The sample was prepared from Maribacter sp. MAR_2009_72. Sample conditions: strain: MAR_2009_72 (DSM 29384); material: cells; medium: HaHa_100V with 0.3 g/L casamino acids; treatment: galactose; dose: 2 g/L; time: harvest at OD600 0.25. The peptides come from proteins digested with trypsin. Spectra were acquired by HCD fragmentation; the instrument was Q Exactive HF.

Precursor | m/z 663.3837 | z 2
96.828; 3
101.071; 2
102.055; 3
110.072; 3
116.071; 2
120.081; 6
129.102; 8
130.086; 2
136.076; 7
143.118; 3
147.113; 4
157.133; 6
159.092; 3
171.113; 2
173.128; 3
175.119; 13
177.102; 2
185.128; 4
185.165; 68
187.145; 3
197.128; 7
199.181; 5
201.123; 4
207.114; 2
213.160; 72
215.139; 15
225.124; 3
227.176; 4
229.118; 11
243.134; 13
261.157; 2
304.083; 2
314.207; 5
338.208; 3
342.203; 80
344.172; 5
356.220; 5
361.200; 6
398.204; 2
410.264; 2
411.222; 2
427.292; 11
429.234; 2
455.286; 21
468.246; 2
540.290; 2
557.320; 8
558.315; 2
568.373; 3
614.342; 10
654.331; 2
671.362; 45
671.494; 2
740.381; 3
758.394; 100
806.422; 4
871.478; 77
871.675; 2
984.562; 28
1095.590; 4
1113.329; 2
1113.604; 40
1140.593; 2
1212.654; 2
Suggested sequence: IVEIISGGPVWR
Confidence: 99%
Calculated mass: 1324.7503 Da; Precursor mass error: +1.9 ppm; Cleavages seen: 9 of 11; Measured neutral mass: 1324.753 Da; Order taken from the database: I1-V2, P9-V10
Assigned peaks: {"102.06": "imm E", "159.09": "imm W", "173.13": "int IS-CO", "175.12": "y1", "185.17": "a2", "197.13": "int PV", "199.18": "int II-CO", "201.12": "int IS", "213.16": "b2", "215.14": "int EI-CO", "225.12": "int EI-H2O", "227.18": "int II", "229.12": "int VE", "243.13": "int EI", "314.21": "a3", "338.21": "int EII-H2O", "342.20": "b3", "344.17": "y2-NH3", "356.22": "int EII", "361.20": "y2", "427.29": "a4", "455.29": "b4", "540.29": "y4-NH3", "557.32": "y4", "568.37": "b5", "614.34": "y5", "654.33": "y6-NH3", "671.36": "y6", "740.38": "y7-H2O", "758.39": "y7", "871.48": "y8", "984.56": "y9", "1095.59": "y10-H2O", "1113.60": "y10"}